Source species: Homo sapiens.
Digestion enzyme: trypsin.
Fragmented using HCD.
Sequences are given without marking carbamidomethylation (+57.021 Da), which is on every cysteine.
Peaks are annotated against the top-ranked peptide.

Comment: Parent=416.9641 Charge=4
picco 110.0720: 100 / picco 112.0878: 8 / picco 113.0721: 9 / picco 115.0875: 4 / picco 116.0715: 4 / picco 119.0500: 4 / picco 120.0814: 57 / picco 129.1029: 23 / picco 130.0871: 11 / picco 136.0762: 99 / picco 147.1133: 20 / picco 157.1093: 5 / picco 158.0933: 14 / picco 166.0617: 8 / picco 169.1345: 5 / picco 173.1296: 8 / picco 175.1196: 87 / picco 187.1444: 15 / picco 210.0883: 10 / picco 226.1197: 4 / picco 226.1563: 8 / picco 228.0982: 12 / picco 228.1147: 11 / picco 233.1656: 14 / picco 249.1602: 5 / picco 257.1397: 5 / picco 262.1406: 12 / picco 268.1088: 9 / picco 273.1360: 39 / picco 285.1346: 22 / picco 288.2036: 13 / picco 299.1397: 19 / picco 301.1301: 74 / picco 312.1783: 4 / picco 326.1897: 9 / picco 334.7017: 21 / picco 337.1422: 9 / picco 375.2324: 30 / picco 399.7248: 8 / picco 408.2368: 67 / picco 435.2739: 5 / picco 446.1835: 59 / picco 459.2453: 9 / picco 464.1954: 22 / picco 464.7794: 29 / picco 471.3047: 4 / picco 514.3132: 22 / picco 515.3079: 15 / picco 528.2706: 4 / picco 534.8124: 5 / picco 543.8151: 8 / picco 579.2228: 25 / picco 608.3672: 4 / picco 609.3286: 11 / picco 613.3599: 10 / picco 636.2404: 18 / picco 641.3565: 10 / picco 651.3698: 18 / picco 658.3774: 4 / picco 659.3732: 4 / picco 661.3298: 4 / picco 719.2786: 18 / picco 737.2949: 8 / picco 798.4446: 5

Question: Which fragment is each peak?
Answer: 175.1196 = y1 +R | 288.2036 = y2 +I | 375.2324 = y3 +S | 334.7017 = y5 2+ +HR | 408.2368 = y6 2+ +F | 464.7794 = y7 2+ +I | 515.3079 = y8 2+ +T | 543.8151 = y9 2+ +G | 301.1301 = b2 +HY | 464.1954 = b3 +Y | 579.2228 = b4 +D | 636.2404 = b5 +G | 737.2949 = b6 +T | 157.1093 = y1-H2O | 158.0933 = y1-NH3 | 514.3132 = y4-NH3 | 651.3698 = y5-NH3 | 326.1897 = y5-NH3 2+ | 798.4446 = y6-NH3 | 399.7248 = y6-NH3 2+ | 534.8124 = y9-H2O 2+ | 446.1835 = b3-H2O | 719.2786 = b6-H2O | 273.1360 = a2 | 257.1397 = int(FH-CO) | 285.1346 = int(FH) | 528.2706 = int(FHRS) | 110.0720 = H immonium | 112.0878 = R-NH3 immonium | 120.0814 = F immonium | 136.0762 = Y immonium

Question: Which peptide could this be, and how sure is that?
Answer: HYYDGTIFHRSIR (confidence 99%)

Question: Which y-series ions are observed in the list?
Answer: y1, y2, y3, y5, y6, y7, y8 and y9.

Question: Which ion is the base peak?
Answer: At m/z 110.0720 the ion is H immonium, which denotes the immonium ion of histidine.